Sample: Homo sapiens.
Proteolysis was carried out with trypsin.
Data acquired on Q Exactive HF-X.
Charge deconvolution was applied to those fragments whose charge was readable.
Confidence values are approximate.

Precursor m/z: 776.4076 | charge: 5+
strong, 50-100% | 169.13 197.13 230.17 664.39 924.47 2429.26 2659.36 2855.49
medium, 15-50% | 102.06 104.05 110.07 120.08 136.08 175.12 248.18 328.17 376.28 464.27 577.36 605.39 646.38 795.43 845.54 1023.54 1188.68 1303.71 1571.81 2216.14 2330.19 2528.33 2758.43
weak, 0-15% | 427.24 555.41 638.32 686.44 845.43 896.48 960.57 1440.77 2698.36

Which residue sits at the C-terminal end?
Residue: arginine (R).

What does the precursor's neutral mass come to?
Using (m/z − 1.00728) × 5, the mass is 3877.002 Da.

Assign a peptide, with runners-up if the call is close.
1. (tmt)-SFISMEVPVMVVNGK(tmt)DDMHDVEDELAK(tmt)R (prob. 99%)

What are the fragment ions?
175.12 (y(1)) | 845.54 (y(5)) | 960.57 (y(6)) | 1188.68 (y(8)) | 1303.71 (y(9)) | 1440.77 (y(10)) | 1571.81 (y(11)) | 2216.14 (y(15)) | 2330.19 (y(16)) | 2429.26 (y(17)) | 2528.33 (y(18)) | 2659.36 (y(19)) | 2758.43 (y(20)) | 2855.49 (y(21)) | 464.27 (b(2)) | 577.36 (b(3)) | 664.39 (b(4)) | 795.43 (b(5)) | 924.47 (b(6)) | 1023.54 (b(7)) | 646.38 (b(4)-18) | 896.48 (a(6)) | 169.13 (internal VP-28) | 197.13 (internal VP) | 328.17 (internal PVM) | 427.24 (internal VPVM) | 102.06 (E immonium) | 104.05 (M immonium) | 110.07 (H immonium) | 120.08 (F immonium) | 230.17 (intact tag)

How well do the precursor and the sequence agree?
The calculated m/z comes out at 776.4079, for an error of -0.4 ppm.

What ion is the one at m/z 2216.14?
m/z 2216.14, ion y(15), the last 15 residues (GKDDMHDVEDELAKR), charge 1+.